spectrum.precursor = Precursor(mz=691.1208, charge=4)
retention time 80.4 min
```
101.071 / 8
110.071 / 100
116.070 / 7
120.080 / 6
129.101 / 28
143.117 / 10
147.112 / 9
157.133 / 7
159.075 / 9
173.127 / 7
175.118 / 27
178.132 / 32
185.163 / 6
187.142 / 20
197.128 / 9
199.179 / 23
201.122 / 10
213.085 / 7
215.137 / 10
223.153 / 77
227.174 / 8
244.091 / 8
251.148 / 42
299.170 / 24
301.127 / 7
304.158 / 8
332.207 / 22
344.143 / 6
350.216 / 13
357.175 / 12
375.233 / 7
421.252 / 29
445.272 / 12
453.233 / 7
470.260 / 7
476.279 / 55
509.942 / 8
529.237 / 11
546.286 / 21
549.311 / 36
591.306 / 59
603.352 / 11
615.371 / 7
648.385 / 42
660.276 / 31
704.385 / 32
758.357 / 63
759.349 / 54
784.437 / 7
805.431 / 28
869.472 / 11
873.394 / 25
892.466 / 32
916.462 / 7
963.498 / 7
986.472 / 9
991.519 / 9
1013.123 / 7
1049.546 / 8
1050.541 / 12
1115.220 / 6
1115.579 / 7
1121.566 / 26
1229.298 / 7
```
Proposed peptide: HIVAQVIDDIKGHTLASASTLDTSIR (almost certain, 99%)
Modified residues: none
Chemical formula: C119H201N35O40
Calculated mass: 2760.4770 Da
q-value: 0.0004
Protein match: Large ribosomal subunit protein uL18 (rplR, P46788)
Taxon: Streptomyces coelicolor
Fragment assignments: 110.071 Imm-H; 223.153 a2; 591.306 y5; 476.279 y4; 251.148 b2; 648.385 b6; 549.311 b5; 892.466 y8; 704.385 y6; 421.252 b4; 805.431 y7; 175.118 y1; 1121.566 y11; 299.170 VAQ internal; 332.207 b3-H2O; 187.142 TL-CO internal; 350.216 b3; 1050.541 y10; 215.137 TL internal; 201.122 SI internal; 159.075 AS internal; 197.128 TL-H2O internal; 991.519 b9; 509.942 b14^3; 101.071 Imm-Q; 173.127 SI-CO internal; 963.498 y9; 375.233 y3; 344.143 IDD internal

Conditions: Origin (species): Streptomyces coelicolor A3(2). Sample conditions: strain: A3(2); material: 70S ribosome fraction; genotype: wblC deletion mutant; treatment: tetracycline; dose: 0.25 µg/ml; time: 2 h. Digestion was done with trypsin. Fragmentation by HCD; spectra measured on Q Exactive.